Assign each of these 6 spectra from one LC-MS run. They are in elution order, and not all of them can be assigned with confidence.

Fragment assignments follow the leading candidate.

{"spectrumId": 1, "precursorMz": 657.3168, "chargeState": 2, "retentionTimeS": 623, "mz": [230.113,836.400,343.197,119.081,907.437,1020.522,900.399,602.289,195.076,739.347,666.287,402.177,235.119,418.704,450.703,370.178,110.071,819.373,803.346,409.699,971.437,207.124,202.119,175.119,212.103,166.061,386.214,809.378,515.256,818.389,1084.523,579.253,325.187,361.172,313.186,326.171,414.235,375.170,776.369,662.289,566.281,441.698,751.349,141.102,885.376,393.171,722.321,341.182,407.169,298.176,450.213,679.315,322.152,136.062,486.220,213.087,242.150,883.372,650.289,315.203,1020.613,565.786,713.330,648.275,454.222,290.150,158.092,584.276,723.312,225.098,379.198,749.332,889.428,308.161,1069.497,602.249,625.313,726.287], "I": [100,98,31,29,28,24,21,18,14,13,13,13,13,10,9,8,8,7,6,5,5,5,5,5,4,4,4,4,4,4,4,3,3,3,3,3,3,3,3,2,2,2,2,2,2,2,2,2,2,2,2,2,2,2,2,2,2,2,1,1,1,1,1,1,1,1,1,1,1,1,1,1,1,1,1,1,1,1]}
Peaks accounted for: 175.119 [y1], 322.152 [y2], 450.213 [y3], 579.253 [y4], 666.287 [y5], 803.346 [y6], 402.177 [y6++], 900.399 [y7], 450.703 [y7++], 971.437 [y8], 486.220 [y8++], 1084.523 [y9], 230.113 [b2], 343.197 [b3], 414.235 [b4], 158.092 [y1-NH3], 386.214 [y3-CH4SO], 515.256 [y4-CH4SO], 602.289 [y5-CH4SO], 648.275 [y5-H2O], 739.347 [y6-CH4SO], 370.178 [y6-CH4SO++], 393.171 [y6-H2O++], 836.400 [y7-CH4SO], 883.372 [y7-NH3], 418.704 [y7-CH4SO++], 441.698 [y7-H2O++], 907.437 [y8-CH4SO], 454.222 [y8-CH4SO++], 1020.522 [y9-CH4SO], 212.103 [b2-H2O], 213.087 [b2-NH3], 325.187 [b3-H2O], 326.171 [b3-NH3], 202.119 [a2], 315.203 [a3], 625.313 [p-CH4SO++], 207.124 [internal PH-CO], 225.098 [internal HS], 235.119 [internal PH], 242.150 [internal QL], 313.186 [internal QLA], 726.287 [internal PHSEQM[Oxidation]], 110.071 [imm(H)]
Matches: {"TQLAPHSEQM[Oxidation]R": "high, 99%"}
Matched intensity: 81%
Species: Mus musculus

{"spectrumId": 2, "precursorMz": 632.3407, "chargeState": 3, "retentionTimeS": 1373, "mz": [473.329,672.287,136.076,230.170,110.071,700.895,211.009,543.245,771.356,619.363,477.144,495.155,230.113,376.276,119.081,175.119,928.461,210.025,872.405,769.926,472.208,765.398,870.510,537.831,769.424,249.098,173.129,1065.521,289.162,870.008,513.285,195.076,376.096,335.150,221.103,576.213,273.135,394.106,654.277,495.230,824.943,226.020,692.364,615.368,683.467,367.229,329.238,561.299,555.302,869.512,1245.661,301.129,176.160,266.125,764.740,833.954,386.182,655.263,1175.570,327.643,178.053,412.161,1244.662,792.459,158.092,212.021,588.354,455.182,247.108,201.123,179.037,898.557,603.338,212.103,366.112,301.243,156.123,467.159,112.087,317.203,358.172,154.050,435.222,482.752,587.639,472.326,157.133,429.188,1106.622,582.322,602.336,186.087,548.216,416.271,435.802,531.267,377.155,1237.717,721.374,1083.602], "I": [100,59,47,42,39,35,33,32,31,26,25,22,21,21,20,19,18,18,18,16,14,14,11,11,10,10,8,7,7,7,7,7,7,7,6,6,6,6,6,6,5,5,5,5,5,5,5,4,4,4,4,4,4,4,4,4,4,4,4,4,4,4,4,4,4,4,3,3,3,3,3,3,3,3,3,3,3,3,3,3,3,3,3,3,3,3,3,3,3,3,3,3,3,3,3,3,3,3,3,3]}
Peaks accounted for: 376.276 [y1], 473.329 [y2], 588.354 [y3], 537.831 [y5++], 1237.717 [y6], 619.363 [y6++], 700.895 [y7++], 769.424 [y8++], 513.285 [y8+++], 230.113 [b2], 358.172 [b3], 495.230 [b4], 824.943 [y9-NH3++], 212.103 [b2-H2O], 429.188 [internal QHY], 602.336 [internal EK[TMT6plex]D], 765.398 [internal YEK[TMT6plex]D], 110.071 [imm(H)], 136.076 [imm(Y)], 230.170 [whole tag], 769.926 [y8++ isotope]
Matches: {"TQQHYYEK[TMT6plex]DPK[TMT6plex]": "high, 99%"}
Matched intensity: 41%

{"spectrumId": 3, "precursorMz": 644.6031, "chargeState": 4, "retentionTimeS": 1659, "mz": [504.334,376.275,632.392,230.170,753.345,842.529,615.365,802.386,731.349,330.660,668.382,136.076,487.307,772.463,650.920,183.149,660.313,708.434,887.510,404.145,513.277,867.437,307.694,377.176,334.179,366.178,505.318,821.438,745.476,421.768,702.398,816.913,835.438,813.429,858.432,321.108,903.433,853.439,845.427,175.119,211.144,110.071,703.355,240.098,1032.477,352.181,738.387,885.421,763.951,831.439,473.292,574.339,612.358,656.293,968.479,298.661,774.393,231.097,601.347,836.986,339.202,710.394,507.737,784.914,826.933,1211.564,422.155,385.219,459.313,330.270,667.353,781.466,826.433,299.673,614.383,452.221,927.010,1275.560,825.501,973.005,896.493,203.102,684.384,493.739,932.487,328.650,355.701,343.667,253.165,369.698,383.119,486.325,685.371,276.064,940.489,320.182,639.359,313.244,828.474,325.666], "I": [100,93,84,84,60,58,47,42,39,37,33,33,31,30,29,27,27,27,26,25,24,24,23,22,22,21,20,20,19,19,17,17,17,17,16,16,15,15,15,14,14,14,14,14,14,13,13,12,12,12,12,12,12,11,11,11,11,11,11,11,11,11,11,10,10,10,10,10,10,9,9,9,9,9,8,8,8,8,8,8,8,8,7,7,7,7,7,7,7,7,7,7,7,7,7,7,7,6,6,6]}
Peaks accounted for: 376.275 [y1], 504.334 [y2], 632.392 [y3], 745.476 [y4], 842.529 [y5], 421.768 [y5++], 650.920 [y7++], 708.434 [y8++], 772.463 [y9++], 836.986 [y10++], 887.510 [y11++], 821.438 [y17+++], 385.219 [b3], 513.277 [b4], 660.313 [b5], 330.660 [b5++], 731.349 [b6], 366.178 [b6++], 802.386 [b7], 903.433 [b8], 452.221 [b8++], 1032.477 [b9], 1275.560 [b11], 816.913 [b12++], 867.437 [b13++], 486.325 [y2-H2O], 487.307 [y2-NH3], 614.383 [y3-H2O], 615.365 [y3-NH3], 825.501 [y5-NH3], 763.951 [y9-NH3++], 828.474 [y10-NH3++], 253.165 [b2-NH3], 667.353 [b6-CH4SO], 738.387 [b7-CH4SO], 885.421 [b8-H2O], 968.479 [b9-CH4SO], 507.737 [b9-H2O++], 1211.564 [b11-CH4SO], 858.432 [b13-H2O++], 703.355 [a6], 774.393 [a7], 183.149 [internal PL-CO], 203.102 [internal TE-CO], 211.144 [internal PL], 231.097 [internal TE], 339.202 [internal PLQ], 459.313 [internal K[TMT6plex]T], 473.292 [internal DK[TMT6plex]], 574.339 [internal DK[TMT6plex]T], 601.347 [internal QDK[TMT6plex]], 702.398 [internal QDK[TMT6plex]T], 230.170 [whole tag]
Matches: {"IRDQM[Oxidation]AATEQDK[TMT6plex]TPLQQK[TMT6plex]": "high, 99%"}
Matched intensity: 67%
Species: Mus musculus

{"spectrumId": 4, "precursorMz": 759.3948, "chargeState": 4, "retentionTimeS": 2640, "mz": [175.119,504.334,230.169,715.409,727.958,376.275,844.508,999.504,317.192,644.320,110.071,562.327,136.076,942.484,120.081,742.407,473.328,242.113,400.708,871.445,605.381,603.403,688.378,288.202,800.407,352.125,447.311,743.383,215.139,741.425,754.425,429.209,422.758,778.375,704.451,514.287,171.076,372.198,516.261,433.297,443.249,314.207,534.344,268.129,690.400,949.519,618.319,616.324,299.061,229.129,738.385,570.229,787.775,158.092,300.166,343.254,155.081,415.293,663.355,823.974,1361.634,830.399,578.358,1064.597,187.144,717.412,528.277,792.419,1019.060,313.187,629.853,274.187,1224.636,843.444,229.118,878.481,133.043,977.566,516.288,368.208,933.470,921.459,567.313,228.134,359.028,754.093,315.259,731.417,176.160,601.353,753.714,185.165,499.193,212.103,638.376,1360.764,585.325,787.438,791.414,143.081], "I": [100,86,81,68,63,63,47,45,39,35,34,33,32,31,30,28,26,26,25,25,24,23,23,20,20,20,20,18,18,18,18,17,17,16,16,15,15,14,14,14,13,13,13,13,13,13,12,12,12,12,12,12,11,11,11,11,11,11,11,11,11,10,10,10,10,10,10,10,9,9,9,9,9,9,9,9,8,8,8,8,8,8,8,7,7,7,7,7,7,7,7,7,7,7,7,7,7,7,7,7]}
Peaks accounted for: 376.275 [y1], 447.311 [y2], 504.334 [y3], 603.403 [y4], 844.508 [y7], 422.758 [y7++], 629.853 [y11++], 516.261 [b3], 644.320 [b5], 743.383 [b6], 800.407 [b7], 871.445 [b8], 942.484 [b9], 999.504 [b10], 516.288 [y9-NH3++], 616.324 [a5], 228.134 [internal GAV], 242.113 [internal P[Oxidation]GA], 268.129 [internal GPP[Oxidation]], 120.081 [imm(F)], 230.169 [whole tag]
Matches: {"[TMT6plex]-GNDGAVGAAGPP[Oxidation]GPTGPTGPP[Oxidation]GFP[Oxidation]GAVGAK[TMT6plex]": "very low, 30%"}

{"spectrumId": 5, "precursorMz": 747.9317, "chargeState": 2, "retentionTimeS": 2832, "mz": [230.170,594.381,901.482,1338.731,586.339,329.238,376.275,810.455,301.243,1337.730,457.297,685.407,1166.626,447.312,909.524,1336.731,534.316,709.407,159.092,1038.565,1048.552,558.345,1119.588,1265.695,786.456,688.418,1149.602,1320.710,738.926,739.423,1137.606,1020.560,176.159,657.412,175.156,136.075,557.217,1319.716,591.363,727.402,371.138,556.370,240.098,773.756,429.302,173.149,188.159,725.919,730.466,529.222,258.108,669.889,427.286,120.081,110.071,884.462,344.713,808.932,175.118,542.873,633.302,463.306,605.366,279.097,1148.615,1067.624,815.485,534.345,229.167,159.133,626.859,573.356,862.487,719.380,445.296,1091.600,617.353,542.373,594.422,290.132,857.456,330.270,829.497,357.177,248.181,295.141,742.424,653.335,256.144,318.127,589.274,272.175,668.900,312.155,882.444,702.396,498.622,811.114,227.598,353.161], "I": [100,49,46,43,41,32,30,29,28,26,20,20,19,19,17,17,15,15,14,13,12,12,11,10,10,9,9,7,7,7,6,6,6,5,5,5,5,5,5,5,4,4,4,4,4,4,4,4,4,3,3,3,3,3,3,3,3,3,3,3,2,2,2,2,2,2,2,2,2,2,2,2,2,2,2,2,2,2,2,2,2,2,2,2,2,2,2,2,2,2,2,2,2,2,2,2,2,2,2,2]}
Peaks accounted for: 376.275 [y1], 447.312 [y2], 594.381 [y3], 709.407 [y4], 810.455 [y5], 909.524 [y6], 1038.565 [y7], 1166.626 [y8], 329.238 [b1], 457.297 [b2], 586.339 [b3], 685.407 [b4], 786.456 [b5], 901.482 [b6], 1048.552 [b7], 1119.588 [b8], 1020.560 [y7-H2O], 1148.615 [y8-H2O], 1149.602 [y8-NH3], 884.462 [b6-NH3], 301.243 [a1], 429.302 [a2], 558.345 [a3], 657.412 [a4], 738.926 [p-H2O++], 739.423 [p-NH3++], 240.098 [internal QE-H2O], 258.108 [internal QE], 357.177 [internal QEV], 120.081 [imm(F)], 230.170 [whole tag]
Matches: {"[TMT6plex]-VQEVTDFAK[TMT6plex]": "high, 99%"}
Matched intensity: 65%
Species: Mus musculus

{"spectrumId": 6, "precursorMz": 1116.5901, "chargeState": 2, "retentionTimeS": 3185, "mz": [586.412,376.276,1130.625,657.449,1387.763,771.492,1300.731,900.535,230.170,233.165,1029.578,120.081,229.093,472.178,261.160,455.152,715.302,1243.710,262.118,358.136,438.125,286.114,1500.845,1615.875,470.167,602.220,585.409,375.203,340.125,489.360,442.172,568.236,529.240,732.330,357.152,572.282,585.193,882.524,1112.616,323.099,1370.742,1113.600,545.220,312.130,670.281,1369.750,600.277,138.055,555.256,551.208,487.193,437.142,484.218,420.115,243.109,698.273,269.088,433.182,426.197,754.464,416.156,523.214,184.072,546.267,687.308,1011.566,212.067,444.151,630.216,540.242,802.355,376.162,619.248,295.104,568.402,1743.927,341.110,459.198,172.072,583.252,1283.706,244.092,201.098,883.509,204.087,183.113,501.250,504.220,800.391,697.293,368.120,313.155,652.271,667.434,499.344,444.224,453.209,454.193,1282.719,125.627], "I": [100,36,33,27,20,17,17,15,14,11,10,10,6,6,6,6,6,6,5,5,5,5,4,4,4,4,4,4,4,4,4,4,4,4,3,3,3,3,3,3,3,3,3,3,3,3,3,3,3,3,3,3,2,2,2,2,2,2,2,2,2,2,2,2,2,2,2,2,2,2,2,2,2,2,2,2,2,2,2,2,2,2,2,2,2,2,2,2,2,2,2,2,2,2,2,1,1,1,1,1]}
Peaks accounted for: 376.276 [y1], 489.360 [y2], 586.412 [y3], 657.449 [y4], 771.492 [y5], 900.535 [y6], 1029.578 [y7], 1130.625 [y8], 1243.710 [y9], 1300.731 [y10], 1387.763 [y11], 1500.845 [y12], 1615.875 [y13], 1743.927 [y15], 261.160 [b2], 375.203 [b3], 546.267 [b5], 732.330 [b7], 568.402 [y3-H2O], 754.464 [y5-NH3], 882.524 [y6-H2O], 883.509 [y6-NH3], 1011.566 [y7-H2O], 1112.616 [y8-H2O], 1113.600 [y8-NH3], 1282.719 [y10-H2O], 1283.706 [y10-NH3], 1369.750 [y11-H2O], 1370.742 [y11-NH3], 529.240 [b5-NH3], 600.277 [b6-NH3], 715.302 [b7-NH3], 233.165 [a2], 172.072 [internal NG], 201.098 [internal NN-CO], 229.093 [internal NN], 243.109 [internal NGA], 244.092 [internal EN], 262.118 [internal FN], 286.114 [internal NNG], 357.152 [internal NNGA], 358.136 [internal NGAD], 376.162 [internal FNN], 433.182 [internal FNNG], 120.081 [imm(F)], 230.170 [whole tag]
Matches: {"IFNNGADLSGITEENAPLK[TMT6plex]": "high, 99%"}
Matched intensity: 76%

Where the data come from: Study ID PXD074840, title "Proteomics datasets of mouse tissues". Organism(s): Mus musculus. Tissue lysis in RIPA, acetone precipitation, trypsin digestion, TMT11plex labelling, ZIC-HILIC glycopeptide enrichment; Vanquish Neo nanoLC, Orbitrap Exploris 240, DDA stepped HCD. The sample: strain: C57BL/6N; sex: male and female mixed in TMT set. The digest was prepared with trypsin. MS/MS on Orbitrap Exploris 240, fragmentation by HCD.